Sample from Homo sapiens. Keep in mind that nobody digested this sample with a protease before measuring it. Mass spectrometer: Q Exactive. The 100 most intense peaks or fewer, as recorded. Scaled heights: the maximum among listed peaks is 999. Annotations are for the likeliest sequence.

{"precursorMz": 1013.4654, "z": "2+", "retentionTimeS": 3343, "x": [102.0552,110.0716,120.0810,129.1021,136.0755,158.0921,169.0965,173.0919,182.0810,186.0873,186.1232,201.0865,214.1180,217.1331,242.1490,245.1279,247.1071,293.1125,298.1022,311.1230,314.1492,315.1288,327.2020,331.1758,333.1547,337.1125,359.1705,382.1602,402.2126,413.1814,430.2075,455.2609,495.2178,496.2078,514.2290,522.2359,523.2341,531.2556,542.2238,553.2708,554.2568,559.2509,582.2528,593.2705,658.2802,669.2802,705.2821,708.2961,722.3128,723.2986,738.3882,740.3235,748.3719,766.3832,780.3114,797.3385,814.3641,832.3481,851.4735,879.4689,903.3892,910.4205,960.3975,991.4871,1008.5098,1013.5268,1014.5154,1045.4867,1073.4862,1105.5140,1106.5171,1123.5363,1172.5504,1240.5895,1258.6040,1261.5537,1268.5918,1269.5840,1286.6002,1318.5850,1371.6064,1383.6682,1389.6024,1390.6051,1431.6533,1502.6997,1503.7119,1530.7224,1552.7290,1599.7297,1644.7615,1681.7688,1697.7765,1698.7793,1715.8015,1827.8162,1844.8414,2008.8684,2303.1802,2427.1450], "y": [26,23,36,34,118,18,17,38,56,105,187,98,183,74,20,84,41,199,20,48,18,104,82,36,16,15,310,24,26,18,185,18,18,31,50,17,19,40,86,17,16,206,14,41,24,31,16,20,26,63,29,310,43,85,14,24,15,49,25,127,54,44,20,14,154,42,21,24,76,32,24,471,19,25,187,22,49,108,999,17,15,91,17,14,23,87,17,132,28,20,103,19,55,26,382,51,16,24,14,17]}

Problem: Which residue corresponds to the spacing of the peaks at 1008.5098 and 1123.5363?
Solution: Gap of 115.0265 observed, consistent with residue mass 115.0269 for aspartate (D).

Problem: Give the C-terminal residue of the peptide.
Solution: Tyrosine, i.e. Y.

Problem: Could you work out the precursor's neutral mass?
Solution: 2024.916 Da [(m/z − 1.00728) × 2].

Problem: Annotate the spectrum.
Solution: 182.08 [y1]; 311.12 [y2]; 382.16 [y3]; 496.21 [y4]; 740.32 [y6]; 903.39 [y7]; 214.12 [b2]; 327.20 [b3]; 455.26 [b4]; 766.38 [b7]; 879.47 [b8]; 1008.51 [b9]; 1123.54 [b10]; 1286.60 [b11]; 1530.72 [b13]; 1644.76 [b14]; 1715.80 [b15]; 1844.84 [b16]; 293.11 [y2-H2O]; 722.31 [y6-H2O]; 723.30 [y6-NH3]; 748.37 [b7-H2O]; 991.49 [b9-NH3]; 553.27 [b10-H2O++]; 1268.59 [b11-H2O]; 1269.58 [b11-NH3]; 814.36 [b14-NH3++]; 1697.78 [b15-H2O]; 1827.82 [b16-NH3]; 186.12 [a2]; 738.39 [a7]; 851.47 [a8]; 1258.60 [a11]; 158.09 [internal NA-CO]; 173.09 [internal AE-CO]; 186.09 [internal NA]; 201.09 [internal AE]; 217.13 [internal PF-CO]; 242.15 [internal LQ]; 245.13 [internal PF]; 315.13 [internal NAE]; 333.15 [internal FNA]; 359.17 [internal PFN]; 430.21 [internal PFNA]; 495.22 [internal HLED]; 522.24 [internal YPFN]; 559.25 [internal PFNAE]; 102.06 [immonium E]; 110.07 [immonium H]; 120.08 [immonium F]; 136.08 [immonium Y]; 1698.78 [b15-H2O 13C]

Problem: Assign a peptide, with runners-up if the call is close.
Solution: NVLQSSHLEDYPFNAEY 99%